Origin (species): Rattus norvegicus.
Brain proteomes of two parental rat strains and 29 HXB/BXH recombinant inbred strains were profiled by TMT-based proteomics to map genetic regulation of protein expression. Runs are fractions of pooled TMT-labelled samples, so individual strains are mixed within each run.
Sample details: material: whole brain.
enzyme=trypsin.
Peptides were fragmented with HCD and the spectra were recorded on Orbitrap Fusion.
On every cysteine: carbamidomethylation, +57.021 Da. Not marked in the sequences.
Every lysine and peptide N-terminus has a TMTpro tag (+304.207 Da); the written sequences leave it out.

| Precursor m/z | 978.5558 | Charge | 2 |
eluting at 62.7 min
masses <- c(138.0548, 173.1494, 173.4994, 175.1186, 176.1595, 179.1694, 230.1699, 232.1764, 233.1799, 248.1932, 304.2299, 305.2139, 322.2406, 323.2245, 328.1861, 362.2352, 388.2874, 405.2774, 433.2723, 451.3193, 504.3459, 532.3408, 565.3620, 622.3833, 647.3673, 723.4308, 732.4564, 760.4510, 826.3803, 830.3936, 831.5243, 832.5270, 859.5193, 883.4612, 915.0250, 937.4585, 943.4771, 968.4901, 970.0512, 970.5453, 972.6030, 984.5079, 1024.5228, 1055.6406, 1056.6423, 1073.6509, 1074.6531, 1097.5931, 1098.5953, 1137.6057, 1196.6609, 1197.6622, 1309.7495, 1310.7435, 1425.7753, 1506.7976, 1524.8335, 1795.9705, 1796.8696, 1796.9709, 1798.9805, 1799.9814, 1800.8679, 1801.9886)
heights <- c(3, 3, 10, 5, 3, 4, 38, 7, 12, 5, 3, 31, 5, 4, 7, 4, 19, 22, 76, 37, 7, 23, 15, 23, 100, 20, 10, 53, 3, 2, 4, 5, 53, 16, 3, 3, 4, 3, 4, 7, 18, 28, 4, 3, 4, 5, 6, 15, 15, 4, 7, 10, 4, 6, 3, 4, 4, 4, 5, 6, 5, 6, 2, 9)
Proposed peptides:
  QVDIVITCTGNK (confidence 99%)
Formula: C72[13C]14H148N18[15N]4O26S | Theoretical neutral mass: 1955.1007 Da | Mass error: -1.9 ppm | Share of listed intensity explained: 75% | Cleavages seen: 11 of 11 | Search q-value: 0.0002 | Protein match: Adenosylhomocysteinase-like 2 (Ahcyl2, A0A8I6ABA9) | Protein positions: 485-496 | Order not fixed by the main ion series: none
Fragment ions: 451.3193 = y1, 565.3620 = y2, 622.3833 = y3, 723.4308 = y4, 883.4612 = y5, 984.5079 = y6, 1097.5931 = y7, 1196.6609 = y8, 1309.7495 = y9, 433.2723 = b1, 532.3408 = b2, 647.3673 = b3, 760.4510 = b4, 859.5193 = b5, 972.6030 = b6, 1073.6509 = b7, 1055.6406 = b7-H2O, 405.2774 = a1, 504.3459 = a2, 732.4564 = a4, 831.5243 = a5, 970.0512 = p-NH3++, 328.1861 = VDI internal, 305.2139 = tag ion, 970.5453 = p-NH3++ M+1, 1056.6423 = b7-H2O M+1, 1074.6531 = b7 M+1, 1098.5953 = y7 M+1, 1197.6622 = y8 M+1